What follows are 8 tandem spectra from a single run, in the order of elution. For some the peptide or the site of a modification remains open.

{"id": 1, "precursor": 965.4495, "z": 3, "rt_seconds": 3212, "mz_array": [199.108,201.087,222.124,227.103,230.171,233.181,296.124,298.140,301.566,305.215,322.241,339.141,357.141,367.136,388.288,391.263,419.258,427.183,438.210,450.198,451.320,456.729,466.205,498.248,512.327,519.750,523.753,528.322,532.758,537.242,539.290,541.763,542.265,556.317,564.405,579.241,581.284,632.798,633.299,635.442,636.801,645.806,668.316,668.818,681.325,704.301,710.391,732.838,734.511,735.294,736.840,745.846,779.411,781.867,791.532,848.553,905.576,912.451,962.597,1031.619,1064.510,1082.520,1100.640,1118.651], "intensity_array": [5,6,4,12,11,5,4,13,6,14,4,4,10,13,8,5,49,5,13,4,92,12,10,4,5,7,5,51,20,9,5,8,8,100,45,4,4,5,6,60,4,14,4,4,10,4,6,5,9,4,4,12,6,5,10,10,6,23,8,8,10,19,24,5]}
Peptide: [TMTpro]-NHPGSDT[Phospho]SPEAEASS[Phospho]GGGGVALK[TMTpro] via the M+1 peak (50%) or [TMTpro]-NHPGSDTS[Phospho]PEAEASS[Phospho]GGGGVALK[TMTpro] via the M+1 peak (25%) or [TMTpro]-NHPGSDT[Phospho]SPEAEAS[Phospho]SGGGGVALK[TMTpro] via the M+1 peak (15%) or [TMTpro]-NHPGSDTS[Phospho]PEAEAS[Phospho]SGGGGVALK[TMTpro] via the M+1 peak (5%)
Localization is not certain.
Taxon: Mus musculus
Fragment annotation, assuming the first:
199.108,int(PE-CO)
201.087,int(EA)
227.103,int(PE)
298.140,int(PEA)
305.215,whole tag
357.141,int(PGSD)
391.263,a1
419.258,b1
427.183,int(PEAE)
451.320,y1
456.729,b6++
498.248,b7-H3PO4++
528.322,a2
539.290,b2-NH3
541.763,b8-H3PO4++
542.265,b8-H3PO4++ isotope
556.317,b2
564.405,y2
635.442,y3
710.391,b4
734.511,y4
779.411,b5-H2O
791.532,y5
848.553,y6
905.576,y7
912.451,b6
962.597,y8
1031.619,y9-H3PO4
1082.520,b8-H3PO4
1118.651,y10-H3PO4

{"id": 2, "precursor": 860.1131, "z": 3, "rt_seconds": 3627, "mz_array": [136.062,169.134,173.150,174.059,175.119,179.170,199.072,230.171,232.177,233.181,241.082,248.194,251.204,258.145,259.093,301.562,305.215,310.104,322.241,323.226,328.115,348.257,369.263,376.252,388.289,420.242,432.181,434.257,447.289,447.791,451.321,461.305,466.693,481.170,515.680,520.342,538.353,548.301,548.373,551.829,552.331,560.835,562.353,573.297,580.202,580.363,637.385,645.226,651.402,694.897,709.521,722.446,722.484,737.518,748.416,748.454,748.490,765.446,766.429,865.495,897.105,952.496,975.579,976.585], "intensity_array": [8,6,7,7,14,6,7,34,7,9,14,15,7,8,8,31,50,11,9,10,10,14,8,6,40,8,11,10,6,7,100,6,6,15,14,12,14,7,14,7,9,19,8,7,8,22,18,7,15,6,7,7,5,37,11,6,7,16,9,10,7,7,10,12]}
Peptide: [TMTpro]-K[TMTpro]SS[Phospho]TGS[Phospho]PTSPINAEK[TMTpro] via the M+2 peak (25%) or [TMTpro]-K[TMTpro]SS[Phospho]TGSPTS[Phospho]PINAEK[TMTpro] via the M+2 peak (10%) or [TMTpro]-K[TMTpro]SSTGS[Phospho]PTS[Phospho]PINAEK[TMTpro] via the M+2 peak (10%) or [TMTpro]-K[TMTpro]S[Phospho]STGS[Phospho]PTSPINAEK[TMTpro] via the M+2 peak (5%)
Localization is not certain.
Fragment annotation, assuming the first:
305.215,whole tag
369.263,b1++
447.289,b3-H3PO4++
447.791,b3-H3PO4++ isotope
451.321,y1
562.353,y2-H2O
580.363,y2
651.402,y3
709.521,a1
737.518,b1
748.416,y4-NH3
765.446,y4
975.579,y6
976.585,y6 isotope

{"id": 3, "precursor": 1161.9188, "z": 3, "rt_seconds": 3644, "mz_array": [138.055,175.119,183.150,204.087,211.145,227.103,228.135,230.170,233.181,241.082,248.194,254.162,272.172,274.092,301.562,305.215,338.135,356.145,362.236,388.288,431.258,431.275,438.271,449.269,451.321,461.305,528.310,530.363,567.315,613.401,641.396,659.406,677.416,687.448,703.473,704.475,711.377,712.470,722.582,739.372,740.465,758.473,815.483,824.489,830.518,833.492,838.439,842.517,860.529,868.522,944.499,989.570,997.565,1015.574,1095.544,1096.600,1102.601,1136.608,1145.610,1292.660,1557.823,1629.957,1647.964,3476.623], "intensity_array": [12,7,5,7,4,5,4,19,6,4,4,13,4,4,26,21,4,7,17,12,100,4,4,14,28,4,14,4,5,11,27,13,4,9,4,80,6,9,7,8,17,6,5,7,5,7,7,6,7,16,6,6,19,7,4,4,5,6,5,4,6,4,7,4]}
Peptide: [TMTpro]-GS[Phospho]PIVQEPEEASEPK[TMTpro]EESS[Phospho]PRK[TMTpro] via the M+1 peak (95%)
Taxon: Mus musculus
Fragment annotation:
183.150,int(PI-CO)
211.145,int(PI)
227.103,int(EP)
228.135,int(VQ)
254.162,int(PR)
305.215,whole tag
338.135,int(EPE-H2O)
356.145,int(EPE)
362.236,b1
431.258,b2-H3PO4
438.271,int(PIVQ)
451.321,y1
528.310,b3-H3PO4
530.363,int(PK[TMTpro])
567.315,int(PIVQE)
641.396,b4-H3PO4
659.406,int(EPK[TMTpro])
687.448,y3-NH3
704.475,y3
711.377,a4
739.372,b4
740.465,b5-H3PO4
824.489,y9-H3PO4++
838.439,b5
860.529,y5-H3PO4
868.522,b6-H3PO4
989.570,y6-H3PO4
997.565,b7-H3PO4
1095.544,b7
1145.610,y15-H3PO4++
1647.964,y9-H3PO4

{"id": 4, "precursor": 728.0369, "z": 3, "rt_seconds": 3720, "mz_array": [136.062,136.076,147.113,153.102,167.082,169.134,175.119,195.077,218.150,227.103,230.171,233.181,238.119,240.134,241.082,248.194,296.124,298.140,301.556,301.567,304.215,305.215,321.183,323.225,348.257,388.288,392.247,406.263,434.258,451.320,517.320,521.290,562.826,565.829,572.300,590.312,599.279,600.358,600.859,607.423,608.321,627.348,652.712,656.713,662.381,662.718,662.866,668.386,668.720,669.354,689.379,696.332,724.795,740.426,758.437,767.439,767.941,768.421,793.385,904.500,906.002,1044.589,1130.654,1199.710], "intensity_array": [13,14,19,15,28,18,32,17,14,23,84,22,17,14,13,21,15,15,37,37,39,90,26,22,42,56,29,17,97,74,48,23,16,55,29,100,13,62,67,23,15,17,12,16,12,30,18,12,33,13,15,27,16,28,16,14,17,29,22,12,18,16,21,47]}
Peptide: [TMTpro]-ESS[Phospho]PVPS[Phospho]PTLDRK[TMTpro] via the M+1 peak (25%)
Fragment annotation:
304.215,y2++
305.215,whole tag
406.263,a1
434.258,b1
451.320,y1
517.320,y6++
521.290,b2
590.312,b3-H3PO4
600.358,y8-H3PO4++
600.859,y8-H3PO4++ isotope
607.423,y2
1199.710,y8-H3PO4

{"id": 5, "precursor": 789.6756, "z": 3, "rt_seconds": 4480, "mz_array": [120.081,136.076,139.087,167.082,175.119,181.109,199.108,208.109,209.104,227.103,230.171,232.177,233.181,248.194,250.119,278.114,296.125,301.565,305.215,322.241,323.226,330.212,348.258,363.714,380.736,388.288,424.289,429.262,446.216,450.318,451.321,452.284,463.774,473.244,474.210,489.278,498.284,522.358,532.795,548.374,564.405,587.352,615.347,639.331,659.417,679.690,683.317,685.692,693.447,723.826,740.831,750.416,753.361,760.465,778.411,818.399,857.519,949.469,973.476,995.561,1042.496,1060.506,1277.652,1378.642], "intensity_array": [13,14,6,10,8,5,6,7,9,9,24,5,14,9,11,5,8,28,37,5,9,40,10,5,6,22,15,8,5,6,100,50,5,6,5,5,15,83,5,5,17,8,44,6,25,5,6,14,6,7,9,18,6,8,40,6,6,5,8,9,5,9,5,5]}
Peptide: [TMTpro]-FYYSS[Phospho]GSS[Phospho]S[Phospho]PTHAK[TMTpro] (30%) or [TMTpro]-FYYSS[Phospho]GS[Phospho]SS[Phospho]PTHAK[TMTpro] (15%) or [TMTpro]-FYYSSGS[Phospho]S[Phospho]S[Phospho]PTHAK[TMTpro] (15%) or [TMTpro]-FYYS[Phospho]SGSS[Phospho]S[Phospho]PTHAK[TMTpro] (10%)
Localization is not certain.
Fragment annotation, assuming the first:
120.081,imm F
136.076,imm Y
181.109,int(HA-CO)
199.108,int(PT)
209.104,int(HA)
305.215,whole tag
330.212,y3++
380.736,y4++
424.289,a1
429.262,y5++
451.321,y1
452.284,b1
463.774,y6-H3PO4++
522.358,y2
587.352,a2
615.347,b2
659.417,y3
750.416,a3
760.465,y4
778.411,b3
857.519,y5

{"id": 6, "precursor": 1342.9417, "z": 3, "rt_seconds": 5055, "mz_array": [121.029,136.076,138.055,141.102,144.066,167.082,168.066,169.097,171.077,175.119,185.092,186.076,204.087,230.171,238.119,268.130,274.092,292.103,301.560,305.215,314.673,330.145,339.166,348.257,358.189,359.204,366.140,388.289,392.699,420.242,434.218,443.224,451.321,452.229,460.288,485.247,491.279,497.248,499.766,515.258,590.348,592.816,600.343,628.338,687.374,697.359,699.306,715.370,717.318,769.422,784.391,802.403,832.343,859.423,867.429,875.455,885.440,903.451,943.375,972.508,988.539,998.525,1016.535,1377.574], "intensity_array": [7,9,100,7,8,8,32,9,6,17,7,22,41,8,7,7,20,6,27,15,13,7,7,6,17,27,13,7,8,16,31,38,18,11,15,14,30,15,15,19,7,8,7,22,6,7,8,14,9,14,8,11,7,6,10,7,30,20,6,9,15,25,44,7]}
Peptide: [TMTpro]-GEHSSTLPASTPSYTSGTSPTSLSSLEEDSDSS[Phospho]PSR via the M+1 peak (75%) or [TMTpro]-GEHSSTLPASTPSYTSGTSPTSLSSLEEDSDS[Phospho]SPSR via the M+1 peak (10%)
Localization is not certain.
Taxon: Mus musculus
Fragment annotation, assuming the first:
136.076,imm Y
141.102,int(PA-CO)
167.082,int(PS-H2O)
169.097,int(PA)
175.119,y1
185.092,int(PS)
305.215,whole tag
314.673,b3++
358.189,b4++
359.204,y3
392.699,b5-H2O++
443.224,b6-H2O++
452.229,b6++
491.279,b2
499.766,b7-H2O++
515.258,y5-H3PO4
592.816,b9++
600.343,a3
628.338,b3
687.374,a4
697.359,b4-H2O
715.370,b4
717.318,y7-H3PO4
784.391,b5-H2O
802.403,b5
832.343,y8-H3PO4
875.455,a6
885.440,b6-H2O
903.451,b6
988.539,a7
998.525,b7-H2O
1016.535,b7
1377.574,y13-H3PO4

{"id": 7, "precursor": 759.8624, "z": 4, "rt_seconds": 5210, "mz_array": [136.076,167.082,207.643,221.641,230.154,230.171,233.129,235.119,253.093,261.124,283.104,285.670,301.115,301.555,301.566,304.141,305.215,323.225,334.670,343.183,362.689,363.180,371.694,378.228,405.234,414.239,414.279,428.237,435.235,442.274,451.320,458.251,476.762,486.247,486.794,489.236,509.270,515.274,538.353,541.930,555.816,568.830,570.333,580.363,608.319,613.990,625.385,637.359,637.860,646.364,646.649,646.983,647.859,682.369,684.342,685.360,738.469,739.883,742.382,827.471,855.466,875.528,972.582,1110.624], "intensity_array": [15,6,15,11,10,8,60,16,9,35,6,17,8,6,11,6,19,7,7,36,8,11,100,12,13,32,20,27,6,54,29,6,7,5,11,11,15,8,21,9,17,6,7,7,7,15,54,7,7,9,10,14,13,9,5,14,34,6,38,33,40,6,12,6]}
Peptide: [TMTpro]-HQDGLPYIDDS[Phospho]PSSS[Phospho]PHLSSK[TMTpro] via the M+1 peak (30%) or [TMTpro]-HQDGLPY[Phospho]IDDS[Phospho]PSSSPHLSSK[TMTpro] via the M+1 peak (15%) or [TMTpro]-HQDGLPY[Phospho]IDDSPSSS[Phospho]PHLSSK[TMTpro] via the M+1 peak (10%) or [TMTpro]-HQDGLPYIDDS[Phospho]PS[Phospho]SSPHLSSK[TMTpro] via the M+1 peak (10%)
Localization is not certain.
Fragment annotation, assuming the first:
136.076,imm Y
221.641,b1++
233.129,int(PY-CO)
235.119,int(PH)
261.124,int(PY)
285.670,b2++
301.115,int(QDG)
305.215,whole tag
334.670,b3-NH3++
343.183,b3++
362.689,b4-H2O++
363.180,b4-NH3++
371.694,b4++
414.279,a1
428.237,b5++
435.235,int(PHLS)
442.274,b1
451.320,y1
476.762,b6++
486.794,y6++
489.236,int(PYID)
538.353,y2
570.333,b2
625.385,y3
685.360,b3
738.469,y4
742.382,b4
827.471,a5
855.466,b5
875.528,y5
972.582,y6

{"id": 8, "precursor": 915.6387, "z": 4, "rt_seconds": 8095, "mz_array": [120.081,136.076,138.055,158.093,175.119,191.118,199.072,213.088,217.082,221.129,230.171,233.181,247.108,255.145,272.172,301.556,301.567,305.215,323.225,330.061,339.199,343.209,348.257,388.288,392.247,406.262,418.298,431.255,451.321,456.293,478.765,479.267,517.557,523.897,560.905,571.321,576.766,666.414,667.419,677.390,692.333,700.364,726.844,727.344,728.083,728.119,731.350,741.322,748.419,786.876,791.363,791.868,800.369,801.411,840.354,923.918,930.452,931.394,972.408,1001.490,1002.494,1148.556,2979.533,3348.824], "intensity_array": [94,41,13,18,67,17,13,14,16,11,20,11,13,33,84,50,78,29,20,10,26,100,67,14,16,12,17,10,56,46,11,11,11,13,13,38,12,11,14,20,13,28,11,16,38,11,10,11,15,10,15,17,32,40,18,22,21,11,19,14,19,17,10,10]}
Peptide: [TMTpro]-RTDS[Phospho]T[Phospho]HSSNESEYTFSSEFAETEDIAPR via the M+2 peak (15%) or [TMTpro]-RTDS[Phospho]THS[Phospho]SNESEYTFSSEFAETEDIAPR via the M+2 peak (15%) or [TMTpro]-RTDST[Phospho]HS[Phospho]SNESEYTFSSEFAETEDIAPR via the M+2 peak (15%) or [TMTpro]-RTDST[Phospho]HSS[Phospho]NESEYTFSSEFAETEDIAPR via the M+2 peak (15%)
Localization is not certain.
Fragment annotation, assuming the first:
120.081,imm F
136.076,imm Y
158.093,y1-NH3
175.119,y1
199.072,int(TD-H2O)
217.082,int(TD)
255.145,y2-NH3
272.172,y2
305.215,whole tag
339.199,b3++
343.209,y3
456.293,y4
571.321,y5
677.390,b3
700.364,y6
741.322,b10-H3PO4++
791.363,y14-NH3++
791.868,y14-NH3++ isotope
801.411,y7
930.452,y8
1001.490,y9
1002.494,y9 isotope
1148.556,y10

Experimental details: Organism(s): Mus musculus. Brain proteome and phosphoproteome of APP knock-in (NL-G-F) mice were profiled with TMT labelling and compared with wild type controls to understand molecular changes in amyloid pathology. The sample: material: brain. Proteolysis was carried out with trypsin. The mass spectrometer used was Q Exactive HF, with HCD as the fragmentation method.